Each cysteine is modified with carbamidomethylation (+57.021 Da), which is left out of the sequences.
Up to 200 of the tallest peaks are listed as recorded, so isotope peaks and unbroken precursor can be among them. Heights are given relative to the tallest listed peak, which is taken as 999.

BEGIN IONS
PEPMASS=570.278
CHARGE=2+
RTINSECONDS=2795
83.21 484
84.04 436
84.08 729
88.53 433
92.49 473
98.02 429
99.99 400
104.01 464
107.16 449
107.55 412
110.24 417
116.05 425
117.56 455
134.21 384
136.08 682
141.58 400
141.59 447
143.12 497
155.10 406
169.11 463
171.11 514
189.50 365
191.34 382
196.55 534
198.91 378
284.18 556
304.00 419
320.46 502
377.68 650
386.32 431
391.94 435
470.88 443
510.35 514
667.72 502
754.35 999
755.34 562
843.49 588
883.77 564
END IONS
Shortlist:
1. VATNPYFDGR	0.60
2. something else	0.40
Fragment ions: {"754.35": "y6+", "136.08": "imm Y", "377.68": "y6++", "171.11": "b2+", "143.12": "a2+"}

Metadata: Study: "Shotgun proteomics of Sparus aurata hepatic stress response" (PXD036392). Sample origin: Sparus aurata. Enzyme used for proteolysis: trypsin. Note that the instrument was Q Exactive.